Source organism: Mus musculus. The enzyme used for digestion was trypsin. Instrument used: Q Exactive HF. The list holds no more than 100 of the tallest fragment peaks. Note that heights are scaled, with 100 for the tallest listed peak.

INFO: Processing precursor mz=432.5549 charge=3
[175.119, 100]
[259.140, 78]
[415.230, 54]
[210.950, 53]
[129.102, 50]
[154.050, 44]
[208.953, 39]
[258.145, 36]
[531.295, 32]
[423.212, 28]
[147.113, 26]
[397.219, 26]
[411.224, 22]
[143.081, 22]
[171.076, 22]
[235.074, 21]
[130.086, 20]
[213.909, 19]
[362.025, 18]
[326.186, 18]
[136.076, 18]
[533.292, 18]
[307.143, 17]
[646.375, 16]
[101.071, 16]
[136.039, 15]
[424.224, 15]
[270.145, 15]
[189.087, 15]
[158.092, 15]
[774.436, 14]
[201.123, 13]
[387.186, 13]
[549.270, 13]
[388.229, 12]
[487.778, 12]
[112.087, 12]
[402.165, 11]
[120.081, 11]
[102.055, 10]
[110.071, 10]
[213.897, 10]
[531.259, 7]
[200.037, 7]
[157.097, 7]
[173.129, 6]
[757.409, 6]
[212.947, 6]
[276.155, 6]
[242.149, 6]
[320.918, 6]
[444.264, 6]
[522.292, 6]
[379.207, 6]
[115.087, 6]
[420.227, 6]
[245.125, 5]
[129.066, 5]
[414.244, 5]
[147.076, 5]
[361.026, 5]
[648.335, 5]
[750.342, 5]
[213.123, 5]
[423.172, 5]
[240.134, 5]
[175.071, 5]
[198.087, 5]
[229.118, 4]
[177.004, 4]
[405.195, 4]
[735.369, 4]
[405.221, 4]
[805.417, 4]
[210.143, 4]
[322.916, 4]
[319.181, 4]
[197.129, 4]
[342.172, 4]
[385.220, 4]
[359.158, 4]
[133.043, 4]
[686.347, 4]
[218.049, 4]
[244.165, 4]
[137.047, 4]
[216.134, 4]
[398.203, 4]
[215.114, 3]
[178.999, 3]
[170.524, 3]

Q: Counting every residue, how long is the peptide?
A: A total of 11 residues.

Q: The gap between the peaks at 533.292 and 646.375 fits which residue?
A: A gap of 113.083 fits leucine or isoleucine (L/I), residue mass 113.084.

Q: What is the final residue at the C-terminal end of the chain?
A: K (lysine).

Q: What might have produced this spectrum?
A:
1. SM(+15.99)SSLQIKEEK	99%

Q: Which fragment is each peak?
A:
147.113,y(1) +K
276.155,y(2) +E
405.195,y(3) +E
533.292,y(4) +K
646.375,y(5) +I
774.436,y(6) +Q
444.264,y(7)(2+) +L
487.778,y(8)(2+) +S
531.295,y(9)(2+) +S
235.074,b(2) +SM(+15.99)
129.102,y(1)-H2O
130.086,y(1)-NH3
258.145,y(2)-H2O
387.186,y(3)-H2O
757.409,y(6)-NH3
379.207,y(6)-NH3(2+)
522.292,y(9)-H2O(2+)
171.076,b(2)-CH4SO
411.224,precursor-CH4SO(3+)
101.071,imm Q
102.055,imm E
Likely also present: QSVELC(+57.02)K (2+), giving y(2) 307.143, y(3) 420.227, y(4) 549.270, y(5) 648.335, y(6) 735.369